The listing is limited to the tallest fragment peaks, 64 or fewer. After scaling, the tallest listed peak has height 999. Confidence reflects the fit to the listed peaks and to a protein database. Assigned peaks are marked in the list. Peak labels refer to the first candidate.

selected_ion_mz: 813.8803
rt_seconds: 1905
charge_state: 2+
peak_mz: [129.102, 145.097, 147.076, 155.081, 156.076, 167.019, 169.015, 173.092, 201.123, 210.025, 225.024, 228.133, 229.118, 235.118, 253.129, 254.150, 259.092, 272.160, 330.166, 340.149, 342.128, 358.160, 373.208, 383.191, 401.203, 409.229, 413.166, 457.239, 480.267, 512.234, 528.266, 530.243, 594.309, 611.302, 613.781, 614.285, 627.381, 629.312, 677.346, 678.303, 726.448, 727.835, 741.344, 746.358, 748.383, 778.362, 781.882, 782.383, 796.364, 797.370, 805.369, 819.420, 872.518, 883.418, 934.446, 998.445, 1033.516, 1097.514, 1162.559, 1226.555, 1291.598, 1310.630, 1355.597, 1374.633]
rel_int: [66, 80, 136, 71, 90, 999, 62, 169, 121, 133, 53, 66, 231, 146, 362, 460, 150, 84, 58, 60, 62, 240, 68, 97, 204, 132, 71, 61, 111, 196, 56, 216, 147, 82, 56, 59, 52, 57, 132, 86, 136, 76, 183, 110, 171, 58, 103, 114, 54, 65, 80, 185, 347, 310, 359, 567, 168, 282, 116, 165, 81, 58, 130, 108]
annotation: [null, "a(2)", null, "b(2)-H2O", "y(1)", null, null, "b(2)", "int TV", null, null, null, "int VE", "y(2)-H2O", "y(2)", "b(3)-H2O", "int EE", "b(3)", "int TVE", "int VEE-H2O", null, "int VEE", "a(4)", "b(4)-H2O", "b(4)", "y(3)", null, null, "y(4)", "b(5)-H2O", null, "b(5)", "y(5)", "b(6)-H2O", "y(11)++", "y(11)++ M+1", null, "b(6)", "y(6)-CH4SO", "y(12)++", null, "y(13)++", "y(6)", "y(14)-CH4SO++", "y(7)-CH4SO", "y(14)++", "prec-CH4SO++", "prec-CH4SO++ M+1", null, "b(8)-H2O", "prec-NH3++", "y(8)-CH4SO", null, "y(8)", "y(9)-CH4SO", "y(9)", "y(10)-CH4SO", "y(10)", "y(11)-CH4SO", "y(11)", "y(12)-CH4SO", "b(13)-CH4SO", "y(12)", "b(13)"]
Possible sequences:
1. ATVEEVDAAM(+15.99)NARPH, probability 0.99
Modified residues: oxidation on M10
Molecular formula: C66H107N21O25S
Precursor mass error: -0.4 ppm
Explained intensity: 76%
Cleavages seen: 13 of 14
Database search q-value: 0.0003

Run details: The sample derives from Homo sapiens. Sample conditions: material: prefrontal cortex, sarkosyl-insoluble filament extract; clinical group: FTLD-TDP type C; extract: sarkosyl-insoluble, chymotrypsin digest; fraction: 1. The protease used was chymotrypsin. The measurements used Q Exactive Plus as the mass spectrometer and HCD for fragmentation.